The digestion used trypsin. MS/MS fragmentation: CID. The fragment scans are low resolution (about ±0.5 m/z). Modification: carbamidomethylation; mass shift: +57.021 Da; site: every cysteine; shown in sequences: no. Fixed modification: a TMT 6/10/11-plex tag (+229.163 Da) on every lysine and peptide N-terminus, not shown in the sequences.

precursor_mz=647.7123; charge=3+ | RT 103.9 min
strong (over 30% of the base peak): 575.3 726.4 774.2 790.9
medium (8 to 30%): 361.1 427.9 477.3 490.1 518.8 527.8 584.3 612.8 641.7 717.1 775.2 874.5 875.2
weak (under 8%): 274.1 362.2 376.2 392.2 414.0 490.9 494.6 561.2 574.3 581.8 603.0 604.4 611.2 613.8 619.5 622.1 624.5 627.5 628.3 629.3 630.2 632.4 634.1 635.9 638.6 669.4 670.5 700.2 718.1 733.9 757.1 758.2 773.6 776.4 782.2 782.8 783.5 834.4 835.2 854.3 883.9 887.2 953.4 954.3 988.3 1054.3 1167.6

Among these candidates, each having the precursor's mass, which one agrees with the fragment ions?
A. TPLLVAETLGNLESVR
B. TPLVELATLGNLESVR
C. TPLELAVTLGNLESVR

C, i.e. TPLELAVTLGNLESVR.

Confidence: confident, 99%
Identified fragments:
274.1 y2
361.1 y3
490.1 y4
603.0 y5
717.1 y6
774.2 y7
887.2 y8
988.3 y9
494.6 y9(2+)
854.3 b6
953.4 b7
477.3 b7(2+)
527.8 b8(2+)
584.3 b9(2+)
612.8 b10(2+)
726.4 b12(2+)
790.9 b13(2+)
834.4 b14(2+)
883.9 b15(2+)
518.8 b8-H2O(2+)
575.3 b9-H2O(2+)
427.9 b6(2+) or b2
875.2 b15-H2O(2+) or b15-NH3(2+)
641.7 parent-H2O(3+)
362.2 y3 iso1
490.9 y4 iso1
718.1 y6 iso1
775.2 y7 iso1
954.3 b7 iso1